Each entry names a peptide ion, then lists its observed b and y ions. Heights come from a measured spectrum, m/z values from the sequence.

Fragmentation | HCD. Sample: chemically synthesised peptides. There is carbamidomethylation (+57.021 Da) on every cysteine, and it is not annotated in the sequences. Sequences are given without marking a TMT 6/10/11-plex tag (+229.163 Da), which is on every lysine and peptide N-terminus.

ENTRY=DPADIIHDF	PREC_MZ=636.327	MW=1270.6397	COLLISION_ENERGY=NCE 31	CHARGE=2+
Mass	Intensity	assignment
854.482	1000	b6
741.398	790	b5
628.314	710	b4
418.172	390	y3
553.788	340	b8 2+
496.274	180	b7 2+
345.197	150	b1
927.457	50	y8
513.287	30	b3
531.256	30	y4
644.340	30	y5
281.113	20	y2
166.086	10	y1

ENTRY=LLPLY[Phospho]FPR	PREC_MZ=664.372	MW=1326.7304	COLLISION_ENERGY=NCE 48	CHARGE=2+
Mass	Intensity	assignment
343.254	1000	b1
456.338	770	b2
272.172	410	y2
175.119	340	y1
666.475	190	b4
872.407	150	y6
419.240	100	y3
553.391	70	b3
662.270	50	y4
985.491	50	y7
775.354	30	y5
909.505	20	b5

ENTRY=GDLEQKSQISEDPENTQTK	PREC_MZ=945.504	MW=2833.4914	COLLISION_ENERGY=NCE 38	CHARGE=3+
Mass	Intensity	assignment
402.219	1000	b2
376.276	480	y1
477.323	460	y2
644.345	410	b4
1046.568	270	y7
672.880	250	b8 2+
515.303	220	b3
772.404	220	b5
605.382	180	y3
706.430	160	y4
608.851	130	b7 2+
287.192	120	b1
565.335	120	b6 2+
820.473	120	y5
894.973	120	b12 2+
729.422	70	b9 2+
949.515	40	y6
1129.662	40	b6
1344.752	40	b8
772.938	30	b10 2+
1216.694	30	b7
837.459	20	b11 2+
1377.670	20	y10
1788.938	10	b12

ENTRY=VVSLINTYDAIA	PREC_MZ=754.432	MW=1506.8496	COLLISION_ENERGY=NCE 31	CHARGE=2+
Mass	Intensity	assignment
741.507	1000	b5
628.423	500	b4
855.550	500	b6
956.598	270	b7
1305.725	200	b10
1234.688	150	b9
203.139	100	y2
515.339	50	b3
329.239	40	b1
1119.661	30	b8

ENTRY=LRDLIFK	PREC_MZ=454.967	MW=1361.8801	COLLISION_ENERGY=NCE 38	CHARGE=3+
Mass	Intensity	assignment
523.344	1000	y2
307.695	670	b3 2+
376.276	480	y1
636.428	170	y3
749.512	130	y4
364.237	120	b4 2+
250.181	100	b2 2+
420.779	90	b5 2+
494.313	80	b6 2+
840.550	70	b5
614.382	60	b3
343.254	50	b1
727.466	50	b4
864.539	50	y5
262.176	30	y2 2+
499.355	30	b2
987.619	20	b6

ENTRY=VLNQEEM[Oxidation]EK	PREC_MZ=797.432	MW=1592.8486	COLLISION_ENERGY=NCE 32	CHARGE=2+
Mass	Intensity	assignment
329.239	1000	b1
376.276	540	y1
442.323	530	b2
813.467	350	b5
942.509	350	b6
556.366	300	b3
684.424	250	b4
1265.625	250	y8
1152.540	230	y7
505.318	200	y2
652.354	130	y3
781.396	130	y4
1089.545	130	b7
1218.587	130	b8
910.439	100	y5
1038.497	90	y6

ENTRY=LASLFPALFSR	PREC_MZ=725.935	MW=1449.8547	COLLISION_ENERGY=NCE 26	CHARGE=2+
Mass	Intensity	assignment
343.254	1000	b1
761.476	910	b5
1108.615	870	y10
690.393	640	y6
414.291	590	b2
614.407	520	b4
1037.578	490	y9
837.462	460	y7
175.119	330	y1
501.323	280	b3
1042.650	270	b8
929.566	240	b7
950.546	230	y8
409.219	80	y3
262.151	60	y2

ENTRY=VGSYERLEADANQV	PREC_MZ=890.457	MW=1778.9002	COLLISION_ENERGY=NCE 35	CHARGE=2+
Mass	Intensity	assignment
675.349	1000	b10 2+
767.889	250	b12 2+
831.918	220	b13 2+
329.239	200	b1
582.317	150	b8 2+
765.398	100	b5
1451.676	100	y13
636.355	80	b4
710.867	70	b11 2+
1349.690	70	b10
386.260	50	b2
473.292	50	b3
617.835	50	b9 2+
1015.517	50	y9
246.145	40	y2
1534.770	40	b12
360.188	20	y3
517.795	20	b7 2+
921.499	20	b6
1163.626	20	b8
1307.623	20	y11
1394.655	20	y12
859.416	10	y8
1144.559	10	y10
1234.663	10	b9
1420.727	10	b11

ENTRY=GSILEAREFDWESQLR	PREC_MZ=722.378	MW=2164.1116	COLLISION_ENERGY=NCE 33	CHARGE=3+
Mass	Intensity	assignment
674.359	1000	b10 2+
718.849	820	y11 2+
818.416	490	y6
729.434	480	b5
175.119	280	y1
831.920	190	b12 2+
503.294	160	y4
600.392	130	b4
939.971	120	y15 2+
478.790	100	b7 2+
939.465	100	b14 2+
487.308	80	b3
632.336	70	y5
767.399	60	b11 2+
933.442	60	y7
543.311	50	b8 2+
996.007	50	b15 2+
800.472	40	b6
875.436	40	b13 2+
288.203	30	y2
374.224	30	b2
1080.511	30	y8
1209.553	30	y9
287.192	20	b1
616.845	20	b9 2+

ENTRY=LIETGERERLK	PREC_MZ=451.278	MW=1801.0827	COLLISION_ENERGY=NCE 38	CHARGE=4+
Mass	Intensity	assignment
406.577	1000	y8 3+
343.254	812	b1
456.338	792	b2
585.381	583	b3
376.276	302	y1
487.286	229	y10 3+
489.360	167	y2
310.873	146	y5 3+
438.584	135	b9 3+
323.234	104	y3 2+
730.425	104	y10 2+
609.362	94	y8 2+
387.755	83	y4 2+
673.883	83	y9 2+
558.838	52	y7 2+
372.894	42	y7 3+
465.806	42	y5 2+
476.279	42	b10 3+
514.801	42	b7 2+
449.591	31	y9 3+
657.372	31	b9 2+
743.450	31	b5
353.887	21	y6 3+
686.429	21	b4
872.493	21	b6

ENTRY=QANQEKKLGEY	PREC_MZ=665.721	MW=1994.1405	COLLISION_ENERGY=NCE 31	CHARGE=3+
Mass	Intensity	assignment
819.467	1000	y10 2+
358.229	700	b1
598.376	700	y6 2+
838.487	460	y5
800.410	420	b5
783.948	340	y9 2+
579.338	320	b6 2+
429.266	260	b2
671.367	240	b4
662.897	200	y7 2+
726.927	180	y8 2+
757.967	100	b7 2+
814.509	100	b8 2+
182.081	60	y1
1195.745	40	y6

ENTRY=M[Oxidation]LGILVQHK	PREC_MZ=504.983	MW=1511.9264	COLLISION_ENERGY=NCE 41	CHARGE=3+
Mass	Intensity	assignment
376.276	1000	y1
513.335	750	y2
660.395	620	b4
547.311	520	b3
257.171	350	y2 2+
773.479	270	b5
641.393	190	y3
377.206	170	b1
740.462	110	y4
490.290	100	b2
512.329	50	y7 2+
872.548	40	b6
370.734	30	y4 2+
853.546	30	y5
427.276	20	y5 2+
321.200	10	y3 2+